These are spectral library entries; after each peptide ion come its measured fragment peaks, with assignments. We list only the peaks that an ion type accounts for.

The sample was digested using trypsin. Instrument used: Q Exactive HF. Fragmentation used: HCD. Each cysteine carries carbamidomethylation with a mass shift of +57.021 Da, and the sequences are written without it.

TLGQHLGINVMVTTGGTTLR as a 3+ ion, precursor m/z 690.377
  1164.6213, 23 = b11
  1036.5444, 20 = y10
  1033.5789, 48 = b10
  934.5100, 32 = b9
  905.5045, 57 = y9
  820.4635, 10 = b8
  806.4373, 100 = y8
  705.3889, 50 = y7
  604.3419, 71 = y6
  547.3193, 23 = y5
  467.7600, 17 = b9(2+)
  216.0982, 13 = TGG internal
  215.1390, 23 = b2
  187.1441, 21 = a2
  175.1190, 46 = y1
Confidence: 0.99

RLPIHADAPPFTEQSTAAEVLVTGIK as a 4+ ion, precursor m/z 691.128
  1188.6848, 32 = y12
  1101.6506, 33 = y11
  1017.0096, 11 = b19(2+)
  1000.6042, 53 = y10
  929.5669, 100 = y9
  874.4897, 57 = b8
  858.5303, 61 = y8
  821.9233, 11 = b15-18(2+)
  803.4532, 21 = b7
  729.4859, 44 = y7
  723.3806, 43 = b13(2+)
  714.3762, 18 = b13-18(2+)
  700.3334, 9 = PPFTEQ internal
  658.8602, 42 = b12(2+)
  649.8547, 73 = b12-18(2+)
  630.4178, 40 = y6
  617.3890, 9 = b5
  608.3357, 82 = b11(2+)
  572.2736, 9 = PPFTE internal
  554.2870, 13 = b15(3+)
  534.8018, 14 = b10(2+)
  517.3344, 30 = y5
  486.2750, 67 = b9(2+)
  482.5944, 14 = b13(3+)
  480.3292, 12 = b4
  437.7483, 47 = b8(2+)
  418.2662, 34 = y4
  402.2280, 14 = b7(2+)
  359.1576, 11 = TEQ internal
  317.2188, 17 = y3
  309.1974, 14 = b5(2+)
  258.1090, 9 = EQ internal
  240.0977, 21 = EQ-18 internal
  231.0978, 15 = TE internal
  173.0925, 9 = TA internal
Confidence: 0.99

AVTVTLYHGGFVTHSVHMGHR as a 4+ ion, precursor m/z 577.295
  1160.5760, 7 = y10
  1061.5059, 11 = y9
  968.4747, 47 = y17(2+)
  960.4604, 18 = y8
  917.9508, 18 = y16(2+)
  861.4086, 57 = y15(2+)
  852.9013, 6 = y15-17(2+)
  823.3995, 42 = y7
  779.8763, 85 = y14(2+)
  771.3719, 9 = y14-18(2+) M+1
  770.8700, 8 = y14-18(2+)
  736.3669, 24 = y6
  712.6909, 83 = y19(3+)
  711.3472, 75 = y13(2+)
  702.3441, 8 = y13-18(2+)
  683.3394, 10 = y12(2+) M+1
  682.8358, 10 = y12(2+)
  679.0070, 27 = y18(3+)
  645.9854, 90 = y17(3+)
  637.2991, 48 = y5
  612.3019, 16 = y16(3+)
  574.6078, 25 = y15(3+)
  573.0455, 14 = precursor-17(4+)
  572.7933, 12 = precursor-18(4+)
  531.2568, 11 = y9(2+)
  520.2538, 27 = y14(3+)
  515.2595, 7 = TLYH internal
  500.2402, 21 = y4
  480.7334, 15 = y8(2+)
  415.2551, 7 = TVTL internal
  412.2030, 11 = y7(2+)
  369.1997, 16 = y3
  353.2181, 9 = b4-18
  319.1531, 12 = y5(2+)
  302.1711, 27 = TVT internal
  301.1290, 10 = YH internal
  284.1606, 20 = TVT-18 internal
  272.1603, 17 = b3
  254.1498, 18 = b3-18
  244.1653, 6 = a3
  215.1390, 13 = TL internal
  201.1234, 42 = VT internal
  187.1443, 16 = TL-28 internal
  183.1128, 5 = VT-18 internal
  175.1191, 27 = y1
  173.1286, 100 = VT-28 internal
  171.1129, 80 = b2
Confidence: 0.99

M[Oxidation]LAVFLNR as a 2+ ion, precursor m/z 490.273
  832.5047, 14 = y7
  719.4202, 100 = y6
  702.3904, 3 = y6-17
  648.3831, 54 = y5
  549.3144, 40 = y4
  458.2739, 12 = precursor-64(2+)
  431.2333, 3 = b4
  402.2470, 16 = y3
  367.2350, 3 = b4-64
  332.1638, 30 = b3
  289.1618, 6 = y2
  272.1353, 3 = y2-17
  268.1656, 8 = b3-64
  261.1266, 47 = b2
  233.1318, 71 = a2
  197.1284, 6 = b2-64
  175.1190, 21 = y1
  158.0922, 3 = y1-17
Confidence: 0.99